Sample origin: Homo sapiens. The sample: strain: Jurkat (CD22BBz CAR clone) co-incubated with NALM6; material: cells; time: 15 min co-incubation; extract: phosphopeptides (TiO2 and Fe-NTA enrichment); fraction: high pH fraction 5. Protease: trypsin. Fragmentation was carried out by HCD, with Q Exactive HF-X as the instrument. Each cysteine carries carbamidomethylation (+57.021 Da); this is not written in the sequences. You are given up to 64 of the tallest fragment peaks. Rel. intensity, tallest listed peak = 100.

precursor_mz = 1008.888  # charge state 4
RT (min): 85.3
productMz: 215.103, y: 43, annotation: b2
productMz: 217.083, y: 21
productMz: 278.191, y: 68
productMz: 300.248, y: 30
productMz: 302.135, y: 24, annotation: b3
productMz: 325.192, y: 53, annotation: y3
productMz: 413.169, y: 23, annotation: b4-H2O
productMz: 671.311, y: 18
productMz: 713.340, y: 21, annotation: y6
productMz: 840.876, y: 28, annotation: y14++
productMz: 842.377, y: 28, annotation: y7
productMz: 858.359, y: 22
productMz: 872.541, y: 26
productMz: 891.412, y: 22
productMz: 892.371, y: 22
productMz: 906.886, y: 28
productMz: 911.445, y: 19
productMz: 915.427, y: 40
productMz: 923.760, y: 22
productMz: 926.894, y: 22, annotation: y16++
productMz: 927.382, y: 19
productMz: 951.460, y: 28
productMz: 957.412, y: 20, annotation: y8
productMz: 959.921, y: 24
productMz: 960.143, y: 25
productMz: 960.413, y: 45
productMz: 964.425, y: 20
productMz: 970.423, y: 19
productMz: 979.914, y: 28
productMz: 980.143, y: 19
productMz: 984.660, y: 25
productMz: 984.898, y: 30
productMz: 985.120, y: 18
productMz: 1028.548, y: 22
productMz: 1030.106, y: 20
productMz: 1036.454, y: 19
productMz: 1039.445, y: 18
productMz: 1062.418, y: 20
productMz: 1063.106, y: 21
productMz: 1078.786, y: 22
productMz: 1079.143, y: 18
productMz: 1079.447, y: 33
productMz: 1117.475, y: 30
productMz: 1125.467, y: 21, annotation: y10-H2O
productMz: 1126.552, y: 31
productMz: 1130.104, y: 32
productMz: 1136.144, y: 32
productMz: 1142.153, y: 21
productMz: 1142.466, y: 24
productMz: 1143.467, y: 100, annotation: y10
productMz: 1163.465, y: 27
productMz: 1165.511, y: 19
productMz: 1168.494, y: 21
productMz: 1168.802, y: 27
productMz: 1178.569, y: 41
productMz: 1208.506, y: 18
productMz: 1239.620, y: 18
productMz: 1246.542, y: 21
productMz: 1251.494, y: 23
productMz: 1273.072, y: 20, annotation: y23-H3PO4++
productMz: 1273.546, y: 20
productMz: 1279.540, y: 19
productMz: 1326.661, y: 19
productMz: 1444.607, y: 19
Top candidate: VDSEGDFS(ph)ENDDAAGDFR(+6)S(ph)GDEEFK(+4)GEDELCDSGR(+6) (likely) / VDS(ph)EGDFS(ph)ENDDAAGDFR(+6)SGDEEFK(+4)GEDELCDSGR(+6) (long shot) / VDS(ph)EGDFSENDDAAGDFR(+6)S(ph)GDEEFK(+4)GEDELCDSGR(+6) (long shot)
Same sequence; the site is what is uncertain.
Taxon: Homo sapiens